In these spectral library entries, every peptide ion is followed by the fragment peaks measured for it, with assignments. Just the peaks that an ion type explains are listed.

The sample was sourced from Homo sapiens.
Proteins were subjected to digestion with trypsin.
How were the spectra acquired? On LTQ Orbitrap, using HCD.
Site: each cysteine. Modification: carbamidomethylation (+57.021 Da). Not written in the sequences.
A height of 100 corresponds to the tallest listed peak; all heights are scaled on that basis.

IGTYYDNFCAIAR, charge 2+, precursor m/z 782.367
136.076=27 = Y immonium,246.156=27 = y2+
272.162=20 = b3+,430.277=15 = y4+
590.311=30 = y5+,737.384=29 = y6+
851.424=46 = y7+,966.450=87 = y8+
1129.512=100 = y9+,1292.558=21 = y10+
Match probability: 0.99

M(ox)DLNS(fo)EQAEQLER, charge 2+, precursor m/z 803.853
175.119=35 = y1+,263.072=72 = b2+
304.162=25 = y2+,376.157=58 = b3+
417.248=19 = y3+,545.312=26 = y4+
674.349=27 = y5+,745.391=58 = y6+
873.450=25 = y7+,1002.484=35 = y8+
1117.521=65 = y9+,1231.562=100 = y10+
1344.645=39 = y11+
Match probability: 0.90

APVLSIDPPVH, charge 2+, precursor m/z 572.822
141.103=59 = a2+,169.098=67 = b2+
169.134=36 = int PV-CO,197.129=33 = int PV
268.166=42 = b3+,381.250=19 = b4+
537.306=52 = y10++,764.399=54 = y7+
877.480=100 = y8+,976.546=54 = y9+
Match probability: 0.99

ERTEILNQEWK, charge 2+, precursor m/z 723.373
129.102=12 = y1-H2O+,130.086=14 = y1-NH3+
147.113=24 = y1+,159.092=45 = W immonium
316.169=8 = y2-NH3+,333.193=71 = y2+
444.226=9 = y3-H2O+,462.237=10 = y3+
492.758=8 = b8++,516.244=12 = b4+
557.281=9 = b9++,629.321=23 = b5+
650.325=11 = b10++,658.849=18 = y10++
704.337=10 = y5+,714.370=38 = parent-H2O++
714.868=54 = parent-NH3++,742.412=17 = b6+
817.426=12 = y6+,856.456=21 = b7+
930.500=12 = y7+,984.507=29 = b8+
1085.554=24 = a9+,1113.555=100 = b9+
1299.645=20 = b10+
Match probability: 0.99